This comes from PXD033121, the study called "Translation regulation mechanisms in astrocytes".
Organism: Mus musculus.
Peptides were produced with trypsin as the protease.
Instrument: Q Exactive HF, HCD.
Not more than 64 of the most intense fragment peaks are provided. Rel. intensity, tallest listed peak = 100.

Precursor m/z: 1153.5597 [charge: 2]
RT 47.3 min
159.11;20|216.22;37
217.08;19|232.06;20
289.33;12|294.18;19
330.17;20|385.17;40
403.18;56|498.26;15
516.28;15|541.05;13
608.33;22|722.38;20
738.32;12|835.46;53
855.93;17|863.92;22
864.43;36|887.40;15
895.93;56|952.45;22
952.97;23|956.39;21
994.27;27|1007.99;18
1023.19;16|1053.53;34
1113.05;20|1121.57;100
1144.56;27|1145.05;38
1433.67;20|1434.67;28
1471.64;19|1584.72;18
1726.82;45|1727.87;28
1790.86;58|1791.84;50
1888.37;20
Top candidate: SVSELPIM[+15.9949]HQDW[+31.9898]LNGKEFK
Conf.: 40%
Also possible: none
Fragment assignments:
294.18: y2+
608.33: y5+
722.38: y6+
835.46: y7+
1053.53: y8+
1433.67: y11+
1790.86: y14+
895.93: y14++
403.18: b4+
1471.64: b12+
1584.72: b13+
863.92: y14-CH4SO++
887.40: y14-NH3++
1007.99: y16-H2O++
385.17: b4-H2O+
498.26: b5-H2O+
159.11: a2+
1144.56: prec-H2O++
1145.05: prec-NH3++
217.08: SE internal
330.17: SEL internal
738.32: PIM[+15.9949]HQD internal
864.43: y14-CH4SO++ iso1
1434.67: y11+ iso1